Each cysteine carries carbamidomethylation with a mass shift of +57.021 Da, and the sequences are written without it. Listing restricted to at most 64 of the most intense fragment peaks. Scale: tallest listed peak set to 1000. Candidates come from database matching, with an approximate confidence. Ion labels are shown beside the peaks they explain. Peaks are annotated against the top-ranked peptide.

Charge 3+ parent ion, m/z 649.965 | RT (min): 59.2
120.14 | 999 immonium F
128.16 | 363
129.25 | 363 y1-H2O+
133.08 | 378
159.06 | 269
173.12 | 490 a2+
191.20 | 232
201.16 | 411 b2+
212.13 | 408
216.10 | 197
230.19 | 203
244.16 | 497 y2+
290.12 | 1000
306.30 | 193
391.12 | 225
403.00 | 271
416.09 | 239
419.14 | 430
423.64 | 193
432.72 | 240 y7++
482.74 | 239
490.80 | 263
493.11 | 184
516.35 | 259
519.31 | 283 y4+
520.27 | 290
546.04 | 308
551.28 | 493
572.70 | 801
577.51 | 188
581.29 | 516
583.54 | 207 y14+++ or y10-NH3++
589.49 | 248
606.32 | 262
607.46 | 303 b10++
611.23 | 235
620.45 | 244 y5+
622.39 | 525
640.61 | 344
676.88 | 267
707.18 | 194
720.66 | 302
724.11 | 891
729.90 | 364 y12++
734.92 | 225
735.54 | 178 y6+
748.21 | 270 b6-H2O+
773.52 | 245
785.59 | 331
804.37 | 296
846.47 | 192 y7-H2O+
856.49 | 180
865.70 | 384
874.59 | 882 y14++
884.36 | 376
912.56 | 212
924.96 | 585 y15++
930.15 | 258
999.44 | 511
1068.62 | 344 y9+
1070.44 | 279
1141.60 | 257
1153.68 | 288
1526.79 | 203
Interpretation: VTCEEFNGFEDTFKPK
Conf.: high, 99%
Modified residues: only the fixed ones; Formula: C87H126N20O29S; Calculated monoisotopic mass: 1946.8720 Da; Intensity explained: 31%; Bond coverage: 9 of 15; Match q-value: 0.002; Taxon: Methylorubrum extorquens; Order not shown by the fragments: C3-E4, E5-N7, G8-F9, F13-K14, P15-K16

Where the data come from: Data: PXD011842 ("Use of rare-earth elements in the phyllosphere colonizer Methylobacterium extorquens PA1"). The biological material was derived from Methylorubrum extorquens PA1. Recorded for this sample: strain: PA1; material: bacterial cells. Proteins were proteolysed with trypsin. The spectra come from Orbitrap Fusion, and fragmentation was by HCD. Fragment m/z values are accurate only to about 0.5.